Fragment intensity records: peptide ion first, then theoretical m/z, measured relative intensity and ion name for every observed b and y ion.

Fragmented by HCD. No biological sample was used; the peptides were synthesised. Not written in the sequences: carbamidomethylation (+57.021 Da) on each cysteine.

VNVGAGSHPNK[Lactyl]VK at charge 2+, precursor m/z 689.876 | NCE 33
-----
(147.113 11) = y_1+
(214.119 100) = b_2+
(246.181 6) = y_2+
(313.187 9) = b_3+
(370.208 5) = b_4+
(397.730 4) = y_6++
(441.246 3) = b_5+
(446.297 5) = y_3+
(469.756 6) = y_8++
(498.267 1) = b_6+
(505.275 8) = y_9++
(533.786 29) = y_10++
(560.340 7) = y_4+
(567.289 3) = b_11++
(583.320 32) = y_11++
(585.299 1) = b_7+
(640.341 15) = y_12++
(657.393 75) = y_5+
(722.358 8) = b_8+
(794.452 13) = y_6+
(881.484 9) = y_7+
(933.454 2) = b_10+
(938.505 38) = y_8+
(1009.543 18) = y_9+
(1066.564 86) = y_10+
(1133.570 8) = b_11+
(1165.632 25) = y_11+
(1232.638 6) = b_12+
(1279.675 4) = y_12+
-----

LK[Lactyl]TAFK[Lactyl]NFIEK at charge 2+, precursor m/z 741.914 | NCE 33
-----
(147.113 20) = y_1+
(276.155 16) = y_2+
(314.207 49) = b_2+
(389.239 3) = y_3+
(415.255 24) = b_3+
(486.292 3) = b_4+
(499.271 3) = y_7++
(536.308 16) = y_4+
(650.351 23) = y_5+
(685.372 4) = y_10++
(850.467 28) = y_6+
(997.535 44) = y_7+
(1068.572 45) = y_8+
(1169.620 100) = y_9+
(1369.736 4) = y_10+
-----

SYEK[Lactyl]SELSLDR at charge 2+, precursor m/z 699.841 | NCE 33
-----
(175.119 78) = y_1+
(251.103 26) = b_2+
(290.146 10) = y_2+
(302.177 3) = y_5++
(380.145 6) = b_3+
(403.230 9) = y_3+
(490.262 30) = y_4+
(580.261 3) = b_4+
(603.346 28) = y_5+
(656.325 2) = y_10++
(732.389 24) = y_6+
(819.421 100) = y_7+
(1019.537 50) = y_8+
(1148.579 42) = y_9+
-----

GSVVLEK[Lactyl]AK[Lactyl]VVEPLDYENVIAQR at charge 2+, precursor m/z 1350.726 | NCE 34
-----
(175.119 20) = y_1+
(244.129 18) = b_3+
(303.178 12) = y_2+
(343.198 18) = b_4+
(374.215 21) = y_3+
(487.299 11) = y_4+
(700.410 15) = y_6+
(856.477 15) = b_8+
(992.516 33) = y_8+
(1056.594 17) = b_9+
(1107.543 8) = y_9+
(1317.680 100) = y_11+
(1446.722 54) = y_12+
(1545.791 71) = y_13+
(1644.859 30) = y_14+
(1844.975 18) = y_15+
(1916.012 10) = y_16+
-----

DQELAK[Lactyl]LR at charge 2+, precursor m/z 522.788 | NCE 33
-----
(175.119 31) = y_1+
(244.093 59) = b_2+
(288.203 25) = y_2+
(373.135 24) = b_3+
(486.219 3) = b_4+
(488.319 33) = y_3+
(557.257 1) = b_5+
(559.356 88) = y_4+
(672.440 74) = y_5+
(801.483 100) = y_6+
-----

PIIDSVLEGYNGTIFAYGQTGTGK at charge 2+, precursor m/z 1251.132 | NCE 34
-----
(147.113 17) = y_1+
(204.134 11) = y_2+
(211.144 100) = b_2+
(305.182 14) = y_3+
(324.228 32) = b_3+
(362.203 32) = y_4+
(439.255 76) = b_4+
(463.251 40) = y_5+
(526.287 39) = b_5+
(591.310 10) = y_6+
(625.356 22) = b_6+
(648.331 76) = y_7+
(738.440 8) = b_7+
(811.394 57) = y_8+
(882.415 49) = y_17++
(882.432 49) = y_9+
(1029.500 51) = y_10+
(1142.584 17) = y_11+
(1243.632 9) = y_12+
(1300.653 22) = y_13+
(1414.696 18) = y_14+
(1577.759 6) = y_15+
(1634.781 16) = y_16+
(1876.908 9) = y_18+
-----

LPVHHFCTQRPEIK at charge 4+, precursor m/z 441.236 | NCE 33
-----
(147.113 71) = y_1+
(211.144 26) = b_2+
(260.197 42) = y_2+
(310.213 4) = b_3+
(374.183 4) = b_9+++
(436.253 5) = y_7++
(439.224 13) = y_10+++
(484.910 57) = y_11+++
(486.292 11) = y_4+
(516.269 12) = y_8++
(517.933 6) = y_12+++
(550.284 9) = y_13+++
(589.803 23) = y_9++
(658.332 100) = y_10++
(726.862 20) = y_11++
(751.870 6) = b_12++
(776.396 8) = y_12++
(871.500 23) = y_7+
(1031.530 30) = y_8+
(1178.599 33) = y_9+
-----

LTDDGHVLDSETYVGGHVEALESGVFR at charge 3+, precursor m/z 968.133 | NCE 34
-----
(175.119 88) = y_1+
(215.139 33) = b_2+
(330.166 43) = b_3+
(639.273 41) = b_6+
(679.347 36) = y_13++
(694.352 16) = y_6+
(738.342 39) = b_7+
(807.436 37) = y_7+
(878.473 35) = y_8+
(1007.516 100) = y_9+
(1083.029 24) = y_20++
(1106.584 63) = y_10+
(1132.563 20) = y_21++
(1357.686 63) = y_13+
-----

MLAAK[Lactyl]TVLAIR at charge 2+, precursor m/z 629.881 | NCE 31
-----
(175.119 44) = y_1+
(245.132 89) = b_2+
(288.203 12) = y_2+
(316.169 57) = b_3+
(359.240 25) = y_3+
(387.206 9) = b_4+
(436.782 19) = y_7++
(472.324 31) = y_4+
(507.819 5) = y_9++
(542.825 1) = b_10++
(564.361 3) = y_10++
(571.393 29) = y_5+
(587.322 5) = b_5+
(672.440 100) = y_6+
(688.370 10) = b_6+
(787.438 1) = b_7+
(872.556 40) = y_7+
(943.594 39) = y_8+
(971.559 2) = b_9+
(1014.631 35) = y_9+
(1084.643 1) = b_10+
(1127.715 1) = y_10+
-----

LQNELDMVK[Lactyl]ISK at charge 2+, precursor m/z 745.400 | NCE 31
-----
(147.113 37) = y_1+
(234.145 46) = y_2+
(242.150 100) = b_2+
(347.229 31) = y_3+
(356.193 18) = b_3+
(485.235 16) = b_4+
(547.345 39) = y_4+
(598.320 9) = b_5+
(646.413 13) = y_5+
(777.454 19) = y_6+
(892.481 35) = y_7+
(943.455 1) = b_8+
(1005.565 40) = y_8+
(1134.608 16) = y_9+
(1143.571 2) = b_9+
(1248.650 42) = y_10+
(1256.656 1) = b_10+
(1343.688 1) = b_11+
(1376.709 2) = y_11+
-----

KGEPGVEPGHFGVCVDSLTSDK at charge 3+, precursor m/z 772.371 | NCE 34
-----
(147.113 81) = y_1+
(186.124 29) = b_2+
(262.140 100) = y_2+
(315.166 43) = b_3+
(349.172 24) = y_3+
(383.185 32) = y_7++
(412.219 9) = b_4+
(450.219 38) = y_4+
(494.746 48) = b_10++
(568.309 10) = b_6+
(596.791 22) = b_12++
(646.325 12) = b_13++
(650.336 23) = y_6+
(697.352 27) = b_7+
(732.843 8) = y_13++
(765.362 23) = y_7+
(809.880 23) = y_15++
(851.426 40) = b_9+
(988.485 18) = b_10+
(1000.973 15) = y_19++
(1024.462 31) = y_9+
(1094.005 13) = y_21++
(1180.551 47) = y_11+
(1327.620 17) = y_12+
(1618.753 9) = y_15+
-----

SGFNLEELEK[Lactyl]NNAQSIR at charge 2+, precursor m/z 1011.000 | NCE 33
-----
(145.061 3) = b_2+
(175.119 31) = y_1+
(288.203 14) = y_2+
(292.129 21) = b_3+
(375.235 39) = y_3+
(406.172 27) = b_4+
(503.294 25) = y_4+
(519.256 25) = b_5+
(574.331 19) = y_5+
(648.299 7) = b_6+
(688.374 24) = y_6+
(777.341 7) = b_7+
(802.417 64) = y_7+
(890.425 4) = b_8+
(1002.533 75) = y_8+
(1019.468 2) = b_9+
(1131.575 100) = y_9+
(1244.659 72) = y_10+
(1373.702 75) = y_11+
(1502.745 69) = y_12+
(1615.829 17) = y_13+
(1729.871 2) = y_14+
-----

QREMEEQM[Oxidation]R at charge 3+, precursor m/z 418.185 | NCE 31
-----
(175.119 100) = y_1+
(207.608 18) = b_3++
(225.610 5) = y_3++
(273.129 28) = b_4++
(285.167 7) = b_2+
(322.154 39) = y_2+
(337.650 18) = b_5++
(354.653 4) = y_5++
(414.210 76) = b_3+
(450.213 80) = y_3+
(545.250 73) = b_4+
(579.255 83) = y_4+
(674.293 58) = b_5+
(708.298 22) = y_5+
(803.335 4) = b_6+
-----

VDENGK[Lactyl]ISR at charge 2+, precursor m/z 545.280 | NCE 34
-----
(175.119 15) = y_1+
(215.103 50) = b_2+
(262.151 43) = y_2+
(288.179 1) = y_4++
(316.690 2) = y_5++
(344.145 7) = b_3+
(373.711 1) = y_6++
(375.235 41) = y_3+
(438.233 1) = y_7++
(458.188 1) = b_4+
(458.225 1) = b_8++
(495.746 1) = y_8++
(515.210 2) = b_5+
(575.351 13) = y_4+
(632.373 64) = y_5+
(715.326 1) = b_6+
(746.416 72) = y_6+
(875.458 81) = y_7+
(990.485 100) = y_8+
-----